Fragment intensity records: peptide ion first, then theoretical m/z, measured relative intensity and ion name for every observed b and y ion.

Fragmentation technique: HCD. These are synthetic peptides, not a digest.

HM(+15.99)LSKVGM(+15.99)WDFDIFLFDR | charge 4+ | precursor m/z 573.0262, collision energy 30
m/z:175.119, intensity:0.29, id:y1
m/z:243.112, intensity:0.05, id:b4++
m/z:275.653, intensity:0.08, id:y4++
m/z:285.102, intensity:0.10, id:b2
m/z:290.146, intensity:0.08, id:y2
m/z:349.187, intensity:0.08, id:y5++
m/z:437.214, intensity:0.89, id:y3
m/z:485.218, intensity:0.02, id:b4
m/z:550.298, intensity:0.82, id:y4
m/z:551.762, intensity:0.03, id:b9++
m/z:609.276, intensity:0.22, id:b10++
m/z:682.810, intensity:0.14, id:b11++
m/z:697.367, intensity:0.68, id:y5
m/z:712.381, intensity:0.02, id:b6
m/z:740.323, intensity:1.00, id:b12++
m/z:796.865, intensity:0.15, id:b13++
m/z:810.451, intensity:0.04, id:y6
m/z:870.400, intensity:0.03, id:b14++

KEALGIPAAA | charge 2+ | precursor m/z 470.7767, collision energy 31
m/z:161.092, intensity:0.27, id:y2
m/z:232.129, intensity:0.03, id:y3
m/z:258.145, intensity:0.04, id:b2
m/z:306.689, intensity:0.02, id:b6++
m/z:329.182, intensity:0.43, id:y4
m/z:355.216, intensity:0.09, id:b7++
m/z:442.266, intensity:0.05, id:y5
m/z:499.287, intensity:0.14, id:y6
m/z:612.372, intensity:1.00, id:y7
m/z:683.409, intensity:0.02, id:y8
m/z:709.424, intensity:0.03, id:b7
m/z:780.461, intensity:0.45, id:b8
m/z:851.499, intensity:0.04, id:b9

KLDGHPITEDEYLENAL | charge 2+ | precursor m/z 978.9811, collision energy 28
m/z:132.102, intensity:0.02, id:y1
m/z:203.139, intensity:0.10, id:y2
m/z:242.186, intensity:0.02, id:b2
m/z:317.182, intensity:0.13, id:y3
m/z:357.213, intensity:0.10, id:b3
m/z:414.235, intensity:0.02, id:b4
m/z:446.225, intensity:0.09, id:y4
m/z:496.264, intensity:0.01, id:b9++
m/z:551.294, intensity:0.64, id:b5
m/z:553.777, intensity:0.06, id:b10++
m/z:559.309, intensity:0.06, id:y5
m/z:618.299, intensity:0.27, id:b11++
m/z:648.346, intensity:0.04, id:b6
m/z:699.830, intensity:0.63, id:b12++
m/z:722.372, intensity:0.02, id:y6
m/z:756.372, intensity:0.54, id:b13++
m/z:761.430, intensity:0.23, id:b7
m/z:820.894, intensity:0.68, id:b14++
m/z:851.415, intensity:0.01, id:y7
m/z:862.478, intensity:0.07, id:b8
m/z:877.915, intensity:0.58, id:b15++
m/z:913.434, intensity:1.00, id:b16++
m/z:991.521, intensity:0.08, id:b9
m/z:1106.548, intensity:0.10, id:b10
m/z:1235.590, intensity:0.15, id:b11
m/z:1398.654, intensity:0.16, id:b12
m/z:1406.669, intensity:0.01, id:y12
m/z:1511.738, intensity:0.06, id:b13
m/z:1640.780, intensity:0.01, id:b14

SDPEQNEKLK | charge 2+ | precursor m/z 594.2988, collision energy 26
m/z:147.113, intensity:0.02, id:y1
m/z:203.066, intensity:0.04, id:b2
m/z:260.197, intensity:0.02, id:y2
m/z:300.119, intensity:0.01, id:b3
m/z:388.292, intensity:0.01, id:y3
m/z:429.162, intensity:0.01, id:b4
m/z:444.743, intensity:0.01, id:y7++
m/z:493.269, intensity:1.00, id:y8++
m/z:517.334, intensity:0.01, id:y4
m/z:550.783, intensity:0.03, id:y9++
m/z:557.220, intensity:0.01, id:b5
m/z:631.377, intensity:0.02, id:y5
m/z:671.263, intensity:0.01, id:b6
m/z:759.436, intensity:0.04, id:y6
m/z:800.306, intensity:0.01, id:b7
m/z:888.479, intensity:0.02, id:y7
m/z:928.401, intensity:0.01, id:b8
m/z:985.531, intensity:0.08, id:y8
m/z:1041.485, intensity:0.02, id:b9

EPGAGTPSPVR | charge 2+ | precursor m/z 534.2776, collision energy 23
m/z:175.119, intensity:0.06, id:y1
m/z:227.103, intensity:0.01, id:b2
m/z:278.166, intensity:0.02, id:y5++
m/z:355.161, intensity:0.02, id:b4
m/z:371.240, intensity:0.07, id:y3
m/z:421.230, intensity:0.03, id:y9++
m/z:458.272, intensity:0.03, id:y4
m/z:469.756, intensity:0.05, id:y10++
m/z:513.230, intensity:0.02, id:b6
m/z:555.325, intensity:1.00, id:y5
m/z:656.373, intensity:0.11, id:y6
m/z:713.394, intensity:0.26, id:y7
m/z:784.431, intensity:0.02, id:y8
m/z:841.453, intensity:0.06, id:y9

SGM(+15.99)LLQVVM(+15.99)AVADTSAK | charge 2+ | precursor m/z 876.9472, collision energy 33
m/z:147.113, intensity:0.09, id:y1
m/z:218.150, intensity:0.05, id:y2
m/z:292.096, intensity:1.00, id:b3
m/z:305.182, intensity:0.14, id:y3
m/z:405.180, intensity:0.67, id:b4
m/z:406.230, intensity:0.31, id:y4
m/z:518.264, intensity:0.41, id:b5
m/z:521.257, intensity:0.20, id:y5
m/z:592.294, intensity:0.44, id:y6
m/z:646.323, intensity:0.13, id:b6
m/z:691.362, intensity:0.19, id:y7
m/z:745.391, intensity:0.18, id:b7
m/z:762.399, intensity:0.30, id:y8
m/z:909.435, intensity:0.32, id:y9
m/z:991.495, intensity:0.02, id:b9
m/z:1008.503, intensity:0.60, id:y10
m/z:1062.532, intensity:0.02, id:b10
m/z:1107.571, intensity:0.45, id:y11
m/z:1161.601, intensity:0.02, id:b11
m/z:1235.630, intensity:0.50, id:y12
m/z:1348.714, intensity:0.18, id:y13
m/z:1461.798, intensity:0.02, id:y14

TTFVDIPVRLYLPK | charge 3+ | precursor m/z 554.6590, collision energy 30
m/z:147.113, intensity:0.07, id:y1
m/z:203.103, intensity:0.28, id:b2
m/z:244.166, intensity:0.30, id:y2
m/z:350.171, intensity:0.03, id:b3
m/z:357.250, intensity:0.03, id:y3
m/z:449.239, intensity:0.02, id:b4
m/z:493.313, intensity:0.11, id:y8++
m/z:549.855, intensity:0.26, id:y9++
m/z:607.369, intensity:0.36, id:y10++
m/z:656.903, intensity:0.42, id:y11++
m/z:730.437, intensity:1.00, id:y12++
m/z:780.961, intensity:0.07, id:y13++
m/z:985.619, intensity:0.07, id:y8
m/z:1213.730, intensity:0.02, id:y10

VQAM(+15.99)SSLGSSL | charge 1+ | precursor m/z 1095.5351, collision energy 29
m/z:228.134, intensity:0.47, id:b2
m/z:299.171, intensity:0.82, id:b3
m/z:363.187, intensity:0.10, id:y4
m/z:446.207, intensity:1.00, id:b4
m/z:476.271, intensity:0.33, id:y5
m/z:533.239, intensity:0.47, id:b5
m/z:563.304, intensity:0.21, id:y6
m/z:620.271, intensity:0.43, id:b6
m/z:650.336, intensity:0.38, id:y7
m/z:733.355, intensity:0.73, id:b7
m/z:790.376, intensity:0.42, id:b8
m/z:797.371, intensity:0.27, id:y8
m/z:868.408, intensity:0.60, id:y9
m/z:877.408, intensity:0.35, id:b9
m/z:964.440, intensity:0.17, id:b10
m/z:996.467, intensity:0.13, id:y10

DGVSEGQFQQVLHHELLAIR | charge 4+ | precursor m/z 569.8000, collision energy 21
m/z:173.056, intensity:0.03, id:b2
m/z:175.119, intensity:0.01, id:y1
m/z:272.124, intensity:0.09, id:b3
m/z:359.156, intensity:0.01, id:b4
m/z:359.240, intensity:0.01, id:y3
m/z:426.259, intensity:0.01, id:y7++
m/z:443.598, intensity:0.01, id:y11+++
m/z:472.324, intensity:0.01, id:y4
m/z:486.284, intensity:0.01, id:y12+++
m/z:488.199, intensity:0.01, id:b5
m/z:494.788, intensity:0.01, id:y8++
m/z:535.307, intensity:0.01, id:y13+++
m/z:551.330, intensity:0.01, id:y9++
m/z:577.993, intensity:0.01, id:y14+++
m/z:585.408, intensity:0.01, id:y5
m/z:597.000, intensity:0.12, id:y15+++
m/z:600.864, intensity:0.01, id:y10++
m/z:640.015, intensity:0.09, id:y16+++
m/z:664.893, intensity:0.02, id:y11++
m/z:669.025, intensity:1.00, id:y17+++
m/z:673.279, intensity:0.01, id:b7
m/z:702.048, intensity:0.08, id:y18+++
m/z:721.055, intensity:0.01, id:y19+++
m/z:728.923, intensity:0.01, id:y12++
m/z:802.457, intensity:0.02, id:y13++
m/z:851.510, intensity:0.01, id:y7
m/z:866.486, intensity:0.01, id:y14++
m/z:894.997, intensity:0.02, id:y15++
m/z:902.934, intensity:0.01, id:b16++

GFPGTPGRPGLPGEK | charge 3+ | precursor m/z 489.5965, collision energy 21
m/z:147.113, intensity:0.02, id:y1
m/z:205.097, intensity:0.09, id:b2
m/z:272.160, intensity:0.01, id:y5++
m/z:302.150, intensity:0.03, id:b3
m/z:430.230, intensity:0.01, id:y4
m/z:460.219, intensity:0.01, id:b5
m/z:504.285, intensity:0.11, id:y10++
m/z:554.809, intensity:0.04, id:y11++
m/z:583.320, intensity:0.13, id:y12++
m/z:631.846, intensity:1.00, id:y13++

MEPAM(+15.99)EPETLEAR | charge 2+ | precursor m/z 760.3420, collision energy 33
m/z:175.119, intensity:0.06, id:y1
m/z:246.156, intensity:0.18, id:y2
m/z:261.090, intensity:0.16, id:b2
m/z:358.143, intensity:0.02, id:b3
m/z:375.199, intensity:0.06, id:y3
m/z:408.217, intensity:0.06, id:y7++
m/z:429.180, intensity:0.02, id:b4
m/z:488.283, intensity:0.04, id:y4
m/z:546.255, intensity:0.06, id:y9++
m/z:576.216, intensity:0.02, id:b5
m/z:581.774, intensity:0.04, id:y10++
m/z:589.330, intensity:0.10, id:y5
m/z:630.300, intensity:0.99, id:y11++
m/z:694.822, intensity:0.01, id:y12++
m/z:705.258, intensity:0.01, id:b6
m/z:718.373, intensity:0.04, id:y6
m/z:815.426, intensity:1.00, id:y7
m/z:944.468, intensity:0.28, id:y8
m/z:1091.504, intensity:0.14, id:y9
m/z:1162.541, intensity:0.09, id:y10
m/z:1259.594, intensity:0.11, id:y11

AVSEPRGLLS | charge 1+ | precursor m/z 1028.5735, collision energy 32
m/z:171.113, intensity:0.02, id:b2
m/z:640.341, intensity:0.14, id:b6
m/z:642.393, intensity:1.00, id:y6
m/z:697.363, intensity:0.03, id:b7
m/z:810.447, intensity:0.03, id:b8
m/z:923.531, intensity:0.17, id:b9

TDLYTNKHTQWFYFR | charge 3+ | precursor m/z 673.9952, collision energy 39
m/z:175.119, intensity:0.63, id:y1
m/z:217.082, intensity:1.00, id:b2
m/z:322.187, intensity:0.12, id:y2
m/z:330.166, intensity:0.16, id:b3
m/z:485.251, intensity:0.30, id:y3
m/z:592.785, intensity:0.13, id:y8++
m/z:632.319, intensity:0.34, id:y4
m/z:764.378, intensity:0.11, id:y11++
m/z:818.398, intensity:0.47, id:y5
m/z:946.457, intensity:0.34, id:y6
m/z:1047.505, intensity:0.88, id:y7
m/z:1184.564, intensity:0.65, id:y8
m/z:1312.659, intensity:0.07, id:y9
m/z:1426.702, intensity:0.10, id:y10